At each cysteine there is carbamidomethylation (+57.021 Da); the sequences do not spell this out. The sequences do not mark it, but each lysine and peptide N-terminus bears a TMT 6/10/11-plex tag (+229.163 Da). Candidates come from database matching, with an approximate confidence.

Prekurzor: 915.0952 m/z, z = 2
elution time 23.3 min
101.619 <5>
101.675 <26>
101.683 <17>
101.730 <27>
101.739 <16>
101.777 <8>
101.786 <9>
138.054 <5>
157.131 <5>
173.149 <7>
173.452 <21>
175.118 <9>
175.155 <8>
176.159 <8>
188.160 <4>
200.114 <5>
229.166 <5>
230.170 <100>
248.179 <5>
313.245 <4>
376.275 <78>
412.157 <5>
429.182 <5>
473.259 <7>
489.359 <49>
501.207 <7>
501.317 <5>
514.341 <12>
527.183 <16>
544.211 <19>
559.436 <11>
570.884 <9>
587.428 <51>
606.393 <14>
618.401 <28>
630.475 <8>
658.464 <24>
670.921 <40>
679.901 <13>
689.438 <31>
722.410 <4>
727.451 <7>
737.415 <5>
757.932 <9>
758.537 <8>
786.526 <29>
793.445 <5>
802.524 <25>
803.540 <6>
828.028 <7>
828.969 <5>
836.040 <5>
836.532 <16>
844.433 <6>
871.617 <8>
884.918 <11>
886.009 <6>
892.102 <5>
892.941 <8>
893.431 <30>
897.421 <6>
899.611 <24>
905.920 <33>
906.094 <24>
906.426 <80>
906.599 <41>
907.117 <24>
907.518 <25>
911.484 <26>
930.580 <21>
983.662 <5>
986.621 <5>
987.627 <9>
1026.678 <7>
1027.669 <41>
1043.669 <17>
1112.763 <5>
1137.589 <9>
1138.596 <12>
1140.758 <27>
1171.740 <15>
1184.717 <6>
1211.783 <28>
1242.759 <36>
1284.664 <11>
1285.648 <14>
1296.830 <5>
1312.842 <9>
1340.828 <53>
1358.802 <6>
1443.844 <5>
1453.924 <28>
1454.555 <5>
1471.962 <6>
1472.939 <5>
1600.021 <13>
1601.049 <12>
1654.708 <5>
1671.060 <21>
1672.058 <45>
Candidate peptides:
1) KAQLQLAEIK, 0.99
Elemental formula: C75[13C]12H152N17[15N]3O21 | Calculated monoisotopic mass: 1828.1755 Da | Precursor error: +0.2 ppm | Matched intensity: 53% | Backbone bonds with an ion: 9 of 9 | Order not fixed by the main ion series: none
Peak assignments: {"376.275": "y1+", "489.359": "y2+", "618.401": "y3+", "689.438": "y4+", "802.524": "y5+", "930.580": "y6+", "1043.669": "y7+", "1171.740": "y8+", "1242.759": "y9+", "587.428": "b1+", "658.464": "b2+", "786.526": "b3+", "899.611": "b4+", "1027.669": "b5+", "514.341": "b5++", "1140.758": "b6+", "570.884": "b6++", "1211.783": "b7+", "606.393": "b7++", "1340.828": "b8+", "670.921": "b8++", "1453.924": "b9+", "727.451": "b9++", "559.436": "a1+", "630.475": "a2+", "758.537": "a3+", "871.617": "a4+", "1112.763": "a6+", "1312.842": "a8+", "906.094": "precursor-H2O++", "906.599": "precursor-NH3++", "230.170": "whole tag"}

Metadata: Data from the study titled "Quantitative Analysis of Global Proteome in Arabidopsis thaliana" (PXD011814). Sample source (organism): Arabidopsis thaliana. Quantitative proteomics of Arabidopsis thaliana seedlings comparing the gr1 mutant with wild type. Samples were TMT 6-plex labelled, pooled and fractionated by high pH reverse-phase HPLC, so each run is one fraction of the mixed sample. Experimental condition: material: seedling. The proteins were cleaved with trypsin. Spectra were acquired by HCD fragmentation; the instrument was Q Exactive.